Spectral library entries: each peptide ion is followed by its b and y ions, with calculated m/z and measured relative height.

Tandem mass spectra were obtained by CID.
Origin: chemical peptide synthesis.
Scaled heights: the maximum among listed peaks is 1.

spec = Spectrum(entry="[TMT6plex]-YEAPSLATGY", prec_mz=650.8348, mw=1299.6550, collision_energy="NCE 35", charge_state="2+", mzs=[961.519, 890.482, 340.150, 593.313, 708.356, 411.187, 1062.567, 777.398, 239.103, 524.271, 779.393, 393.234, 522.276, 1119.588, 690.366], intensities=[1.000, 0.484, 0.419, 0.355, 0.258, 0.226, 0.226, 0.161, 0.129, 0.097, 0.097, 0.064, 0.064, 0.064, 0.032], assignment=["b7", "b6", "y3", "b3", "y7", "y4", "b8", "b5", "y2", "y5", "y8", "b1", "b2", "b9", "b4"])

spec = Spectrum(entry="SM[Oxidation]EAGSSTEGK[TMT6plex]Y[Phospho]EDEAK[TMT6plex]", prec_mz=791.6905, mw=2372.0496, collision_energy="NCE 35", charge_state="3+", mzs=[969.959, 739.371, 897.932, 1005.477, 854.416, 941.448, 691.382, 1069.998, 576.355, 899.358, 1063.455, 447.313, 820.425, 841.845, 376.276, 710.860, 435.154, 963.879, 999.398, 767.288, 364.117, 655.808, 777.323, 896.330, 579.208, 666.240, 803.892, 235.075, 492.176, 346.195, 953.352], intensities=[1.000, 0.700, 0.530, 0.490, 0.390, 0.330, 0.220, 0.210, 0.190, 0.180, 0.140, 0.130, 0.130, 0.120, 0.110, 0.110, 0.090, 0.090, 0.080, 0.070, 0.060, 0.060, 0.060, 0.060, 0.040, 0.040, 0.040, 0.030, 0.030, 0.020, 0.020], assignment=["y13^2+", "y8^2+", "y11^2+", "y14^2+", "y10^2+", "y12^2+", "y4", "y15^2+", "y3", "b14^2+", "y6", "y2", "y5", "b13^2+", "y1", "y7^2+", "b4", "b15^2+", "b16^2+", "b8", "b3", "b11^2+", "b12^2+", "b9", "b6", "b7", "y9^2+", "b2", "b5", "y4^2+", "b10"])

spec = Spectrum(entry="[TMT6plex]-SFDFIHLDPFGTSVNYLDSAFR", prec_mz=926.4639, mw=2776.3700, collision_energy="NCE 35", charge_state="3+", mzs=[602.814, 839.450, 1573.765, 726.366, 896.959, 787.386, 1149.568, 803.909, 579.298, 901.441, 488.758, 1204.620, 847.425, 985.474, 480.257, 708.367, 753.385, 1171.574, 1302.136, 871.431, 1329.643, 844.899, 1476.712, 1084.542, 595.283, 724.874, 1035.512, 1272.622, 545.300, 665.325, 976.509, 1089.593, 953.980, 1100.047, 1688.792, 586.291, 738.859, 651.340, 1026.513, 1092.054, 1157.561, 542.775, 1193.084, 1228.602, 1693.842, 464.271, 1231.095, 317.202, 322.187, 354.687, 393.224, 436.219, 636.815, 1448.741, 1801.875, 493.241, 1505.763, 1606.810], intensities=[1.000, 0.650, 0.480, 0.350, 0.350, 0.320, 0.300, 0.290, 0.280, 0.280, 0.270, 0.270, 0.260, 0.250, 0.230, 0.230, 0.210, 0.200, 0.200, 0.190, 0.190, 0.160, 0.160, 0.150, 0.140, 0.140, 0.140, 0.130, 0.120, 0.120, 0.120, 0.120, 0.110, 0.100, 0.100, 0.090, 0.080, 0.070, 0.070, 0.070, 0.070, 0.060, 0.050, 0.050, 0.050, 0.040, 0.040, 0.030, 0.030, 0.030, 0.030, 0.030, 0.030, 0.030, 0.030, 0.010, 0.010, 0.010], assignment=["b8^2+", "b5", "y14", "b4", "b14^2+", "y14^2+", "b18^2+", "b12^2+", "b3", "y16^2+", "b6^2+", "b8", "b13^2+", "y8", "y4", "y6", "b11^2+", "y10", "b21^2+", "y7", "y12", "y15^2+", "y13", "y9", "y5", "b10^2+", "b16^2+", "y11", "b7^2+", "y12^2+", "b6", "b7", "b15^2+", "y19^2+", "y15", "y10^2+", "y13^2+", "b9^2+", "y18^2+", "b17^2+", "y20^2+", "y9^2+", "b19^2+", "b20^2+", "b13", "b2", "y21^2+", "b1", "y2", "y6^2+", "y3", "y7^2+", "y11^2+", "b10", "y16", "y8^2+", "b11", "b12"])

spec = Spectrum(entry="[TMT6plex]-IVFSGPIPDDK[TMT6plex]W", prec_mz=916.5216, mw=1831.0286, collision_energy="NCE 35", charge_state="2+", mzs=[889.462, 562.355, 677.382, 1270.688, 1156.620, 943.581, 676.423, 1155.661, 589.391, 1243.652, 442.323, 733.445, 343.254, 1099.599, 1390.720, 1489.789, 814.477, 501.777, 830.497, 792.409, 745.398, 1002.546, 622.330, 1040.634], intensities=[1.000, 0.810, 0.550, 0.540, 0.500, 0.410, 0.380, 0.380, 0.330, 0.320, 0.310, 0.310, 0.300, 0.290, 0.270, 0.220, 0.200, 0.160, 0.090, 0.050, 0.040, 0.030, 0.020, 0.020], assignment=["y5", "y2", "y3", "b10", "y8", "b7", "b4", "b9", "b3", "y9", "b2", "b5", "b1", "y7", "y10", "y11", "b11^2+", "y6^2+", "b6", "y4", "y11^2+", "y6", "y9^2+", "b8"])

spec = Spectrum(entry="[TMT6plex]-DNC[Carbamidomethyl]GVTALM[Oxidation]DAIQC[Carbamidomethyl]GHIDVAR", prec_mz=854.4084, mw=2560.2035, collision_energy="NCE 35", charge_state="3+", mzs=[1055.505, 767.416, 927.447, 947.445, 994.945, 1060.529, 1051.993, 345.197, 876.408, 1158.535, 775.361, 843.409, 1109.000, 1168.589, 807.890, 893.932, 1194.053, 1239.626, 1322.592, 1506.713, 676.292, 677.830, 751.348, 943.467, 971.977, 1207.565, 1354.653, 1393.629], intensities=[1.000, 0.889, 0.778, 0.778, 0.667, 0.667, 0.556, 0.444, 0.444, 0.444, 0.333, 0.333, 0.333, 0.333, 0.222, 0.222, 0.222, 0.222, 0.222, 0.222, 0.111, 0.111, 0.111, 0.111, 0.111, 0.111, 0.111, 0.111], assignment=["y9", "y7", "y8", "b7", "b16^2+", "b8", "y19^2+", "b1", "b6", "b19^2+", "b5", "y15^2+", "b18^2+", "y10", "y14^2+", "y16^2+", "b20^2+", "y11", "b10", "b12", "b4", "y12^2+", "y13^2+", "y17^2+", "y18^2+", "b9", "y12", "b11"])

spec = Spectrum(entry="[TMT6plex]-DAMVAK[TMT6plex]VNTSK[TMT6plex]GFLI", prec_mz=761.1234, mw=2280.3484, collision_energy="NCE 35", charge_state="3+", mzs=[717.380, 738.418, 345.197, 537.823, 644.378, 646.343, 969.087, 587.357, 933.568, 694.902, 818.514, 868.048, 782.995, 893.566, 547.275, 1108.656, 416.234, 994.613, 1207.725, 604.366, 1019.092, 806.534, 917.047, 945.558, 1075.634, 1173.707, 497.810, 1074.638], intensities=[1.000, 0.381, 0.270, 0.254, 0.254, 0.254, 0.222, 0.190, 0.175, 0.159, 0.159, 0.159, 0.127, 0.127, 0.111, 0.111, 0.095, 0.095, 0.095, 0.063, 0.063, 0.048, 0.048, 0.048, 0.032, 0.032, 0.016, 0.016], assignment=["b5", "b10^2+", "b1", "b6^2+", "b8^2+", "b4", "y14^2+", "b7^2+", "y13^2+", "b9^2+", "y11^2+", "y12^2+", "y10^2+", "y6", "b3", "y8", "b2", "y7", "y9", "y9^2+", "b13^2+", "y5", "b11^2+", "b12^2+", "b14^2+", "b7", "y7^2+", "b6"])